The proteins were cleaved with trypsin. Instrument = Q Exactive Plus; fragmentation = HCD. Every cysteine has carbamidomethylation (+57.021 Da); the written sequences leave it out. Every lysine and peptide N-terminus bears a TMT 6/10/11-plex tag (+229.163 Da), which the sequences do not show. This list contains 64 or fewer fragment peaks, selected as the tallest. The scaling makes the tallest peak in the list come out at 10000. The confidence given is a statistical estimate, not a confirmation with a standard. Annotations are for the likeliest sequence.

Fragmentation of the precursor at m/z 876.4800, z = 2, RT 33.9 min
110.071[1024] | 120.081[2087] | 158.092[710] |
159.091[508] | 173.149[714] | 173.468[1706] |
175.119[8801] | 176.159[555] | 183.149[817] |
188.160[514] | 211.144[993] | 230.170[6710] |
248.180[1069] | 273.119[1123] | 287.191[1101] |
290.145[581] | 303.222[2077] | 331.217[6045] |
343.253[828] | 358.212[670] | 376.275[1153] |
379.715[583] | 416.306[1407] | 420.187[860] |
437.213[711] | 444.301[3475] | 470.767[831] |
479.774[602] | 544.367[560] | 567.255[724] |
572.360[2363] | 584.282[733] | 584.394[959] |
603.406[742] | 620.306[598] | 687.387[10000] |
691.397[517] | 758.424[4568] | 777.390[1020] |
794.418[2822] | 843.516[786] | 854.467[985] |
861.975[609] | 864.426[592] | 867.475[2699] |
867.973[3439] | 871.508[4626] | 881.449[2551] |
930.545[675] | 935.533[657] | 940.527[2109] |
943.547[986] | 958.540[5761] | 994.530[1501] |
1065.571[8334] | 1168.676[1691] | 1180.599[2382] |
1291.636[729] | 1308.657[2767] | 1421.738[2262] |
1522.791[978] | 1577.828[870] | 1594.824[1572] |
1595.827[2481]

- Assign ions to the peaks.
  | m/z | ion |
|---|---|
| 120.081 | immonium F |
| 158.092 | y1-NH3 |
| 175.119 | y1 |
| 183.149 | internal PL-CO |
| 211.144 | internal PL |
| 230.170 | whole tag |
| 273.119 | y2-NH3 |
| 290.145 | y2 |
| 303.222 | a1 |
| 331.217 | b1 |
| 358.212 | internal PLF |
| 416.306 | a2 |
| 420.187 | y3-NH3 |
| 437.213 | y3 |
| 444.301 | b2 |
| 544.367 | a3 |
| 567.255 | y4-NH3 |
| 572.360 | b3 |
| 584.282 | y4 |
| 620.306 | internal PLFFD |
| 687.387 | b4 |
| 758.424 | b5 |
| 777.390 | y6-NH3 |
| 794.418 | y6 |
| 843.516 | a6 |
| 864.426 | y7-NH3 |
| 867.475 | p-H2O^2 |
| 867.973 | p-NH3^2 |
| 871.508 | b6 |
| 881.449 | y7 |
| 930.545 | a7 |
| 940.527 | b7-H2O |
| 958.540 | b7 |
| 994.530 | y8 |
| 1065.571 | y9 |
| 1168.676 | b9 |
| 1180.599 | y10 |
| 1291.636 | y11-NH3 |
| 1308.657 | y11 |
| 1421.738 | y12 |
| 1577.828 | b12 |

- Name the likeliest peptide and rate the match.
  * TIQDALSPLFFDR (prob. 99%)

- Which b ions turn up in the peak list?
  b1, b2, b3, b4, b5, b6, b7, b9 and b12.